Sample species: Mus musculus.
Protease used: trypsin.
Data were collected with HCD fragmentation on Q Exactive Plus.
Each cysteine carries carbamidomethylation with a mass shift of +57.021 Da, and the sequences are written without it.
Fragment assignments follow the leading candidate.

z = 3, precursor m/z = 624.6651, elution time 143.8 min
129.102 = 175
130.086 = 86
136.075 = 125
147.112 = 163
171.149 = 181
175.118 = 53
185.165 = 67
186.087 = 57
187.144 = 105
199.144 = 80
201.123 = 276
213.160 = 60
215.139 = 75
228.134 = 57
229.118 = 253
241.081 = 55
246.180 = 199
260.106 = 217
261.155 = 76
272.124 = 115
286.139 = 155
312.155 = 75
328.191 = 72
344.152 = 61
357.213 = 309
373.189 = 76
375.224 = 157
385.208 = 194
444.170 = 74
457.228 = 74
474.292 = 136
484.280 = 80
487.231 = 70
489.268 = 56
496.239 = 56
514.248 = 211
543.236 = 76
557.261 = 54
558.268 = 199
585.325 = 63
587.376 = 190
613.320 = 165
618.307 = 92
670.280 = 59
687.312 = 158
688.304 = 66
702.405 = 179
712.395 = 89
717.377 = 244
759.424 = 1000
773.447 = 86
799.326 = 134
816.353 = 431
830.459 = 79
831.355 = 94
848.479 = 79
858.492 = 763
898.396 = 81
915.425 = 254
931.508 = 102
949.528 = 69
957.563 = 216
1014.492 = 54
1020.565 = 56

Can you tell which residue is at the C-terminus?
K, that is, lysine.

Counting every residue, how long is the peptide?
The peptide is 17 residues long.

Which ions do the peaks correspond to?
147.112 is y1 +K | 246.180 is y2 +V | 375.224 is y3 +E | 474.292 is y4 +V | 587.376 is y5 +L | 702.405 is y6 +D | 759.424 is y7 +G | 858.492 is y8 +V | 957.563 is y9 +V | 260.106 is b2 +MQ | 373.189 is b3 +I | 487.231 is b4 +N | 558.268 is b5 +A | 687.312 is b6 +E | 816.353 is b7 +E | 915.425 is b8 +V | 1014.492 is b9 +V | 129.102 is y1-H2O | 130.086 is y1-NH3 | 357.213 is y3-H2O | 670.280 is b6-NH3 | 799.326 is b7-NH3 | 898.396 is b8-NH3 | 171.149 is int VV-CO | 185.165 is int LV-CO | 186.087 is int NA | 199.144 is int VV | 201.123 is int EV-CO | 213.160 is int LV | 228.134 is int IN | 229.118 is int EV | 272.124 is int VGD | 286.139 is int GDL | 385.208 is int VGDL | 444.170 is int NAEE | 457.228 is int EEVV

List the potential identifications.
MQINAEEVVVGDLVEVK - firm

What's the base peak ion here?
What appears at m/z 759.424 is y7, namely the last 7 residues (GDLVEVK), charge 1+.

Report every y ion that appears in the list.
y1, y2, y3, y4, y5, y6, y7, y8 and y9.

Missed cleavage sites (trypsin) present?
No missed sites.